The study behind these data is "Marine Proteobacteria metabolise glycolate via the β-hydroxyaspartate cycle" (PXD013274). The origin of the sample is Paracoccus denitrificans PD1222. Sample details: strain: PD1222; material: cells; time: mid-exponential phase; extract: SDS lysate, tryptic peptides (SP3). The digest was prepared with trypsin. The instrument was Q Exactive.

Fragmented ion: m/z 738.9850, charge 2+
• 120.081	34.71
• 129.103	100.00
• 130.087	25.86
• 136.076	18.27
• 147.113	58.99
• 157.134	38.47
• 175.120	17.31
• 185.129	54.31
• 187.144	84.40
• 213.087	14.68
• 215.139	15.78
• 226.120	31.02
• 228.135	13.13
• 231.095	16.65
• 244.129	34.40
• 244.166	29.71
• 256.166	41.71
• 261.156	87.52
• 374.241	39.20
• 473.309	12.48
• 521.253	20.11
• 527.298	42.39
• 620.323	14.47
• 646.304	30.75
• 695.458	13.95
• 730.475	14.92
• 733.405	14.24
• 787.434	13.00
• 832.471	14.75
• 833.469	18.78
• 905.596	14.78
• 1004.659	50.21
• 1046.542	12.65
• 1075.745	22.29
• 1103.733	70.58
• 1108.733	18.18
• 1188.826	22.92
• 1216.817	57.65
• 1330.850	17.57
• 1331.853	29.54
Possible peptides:
  ALALGLRPIVVLNK	firm, 99%
Molecular formula: C69H125N19O16 | Theoretical neutral mass: 1475.9552 Da | Error: +0.2 ppm | Share of listed intensity explained: 61% | From protein: Large ribosomal subunit assembly factor BipA (bipA, A1B997) | Organism: Paracoccus denitrificans
Peak assignments: 129.103: y1-H2O | 130.087: y1-NH3 | 147.113: y1 | 157.134: a2 | 185.129: b2 | 228.135: int LN | 244.129: y2-NH3 | 256.166: b3 | 261.156: y2 | 374.241: y3 | 473.309: y4 | 695.458: b7 | 730.475: p-NH3++ | 905.596: b9 | 1004.659: b10 | 1103.733: b11 | 1108.733: y10 | 1188.826: a12 | 1216.817: b12 | 1330.850: b13